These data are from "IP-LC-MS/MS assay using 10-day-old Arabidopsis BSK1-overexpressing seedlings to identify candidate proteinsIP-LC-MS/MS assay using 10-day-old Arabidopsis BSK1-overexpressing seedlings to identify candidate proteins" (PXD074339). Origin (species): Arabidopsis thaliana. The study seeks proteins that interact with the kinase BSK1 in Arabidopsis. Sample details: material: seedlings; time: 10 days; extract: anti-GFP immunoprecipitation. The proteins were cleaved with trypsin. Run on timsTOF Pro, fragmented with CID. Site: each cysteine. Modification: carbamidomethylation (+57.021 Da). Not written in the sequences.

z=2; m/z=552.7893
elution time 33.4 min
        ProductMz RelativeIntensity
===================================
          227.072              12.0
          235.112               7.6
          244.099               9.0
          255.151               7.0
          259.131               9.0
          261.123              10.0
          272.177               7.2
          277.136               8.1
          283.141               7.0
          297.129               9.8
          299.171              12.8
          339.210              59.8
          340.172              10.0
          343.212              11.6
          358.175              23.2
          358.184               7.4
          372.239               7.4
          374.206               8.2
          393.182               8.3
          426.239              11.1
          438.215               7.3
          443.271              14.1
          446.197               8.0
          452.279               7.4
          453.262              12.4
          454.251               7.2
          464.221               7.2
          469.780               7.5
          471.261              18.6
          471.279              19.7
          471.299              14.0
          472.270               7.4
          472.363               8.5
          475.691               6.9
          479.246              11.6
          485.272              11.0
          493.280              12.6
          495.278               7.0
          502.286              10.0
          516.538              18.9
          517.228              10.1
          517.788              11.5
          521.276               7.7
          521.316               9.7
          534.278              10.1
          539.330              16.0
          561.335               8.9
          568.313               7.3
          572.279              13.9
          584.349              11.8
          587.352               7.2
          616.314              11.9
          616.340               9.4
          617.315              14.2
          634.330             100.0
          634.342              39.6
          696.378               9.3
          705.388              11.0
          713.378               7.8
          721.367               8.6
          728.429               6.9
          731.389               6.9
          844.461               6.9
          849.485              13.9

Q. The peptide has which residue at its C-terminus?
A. That is asparagine (N).

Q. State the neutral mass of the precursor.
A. M = (m/z − 1.00728) × 2 = 1103.564 Da.

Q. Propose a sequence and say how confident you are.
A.
* ATQGIYPLQN (confident)

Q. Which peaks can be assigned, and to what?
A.
- y2-NH3, 244.099
- y2, 261.123
- b3-H2O, 283.141
- internal-QGI, 299.171
- b4, 358.175
- y3, 374.206
- b5, 471.261
- b6-H2O, 616.314
- b6, 634.330
- b7-H2O, 713.378
- b7, 731.389
- b8, 844.461

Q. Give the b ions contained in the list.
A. b4, b5, b6, b7 and b8.

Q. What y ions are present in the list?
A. y2 and y3.

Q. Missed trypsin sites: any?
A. None.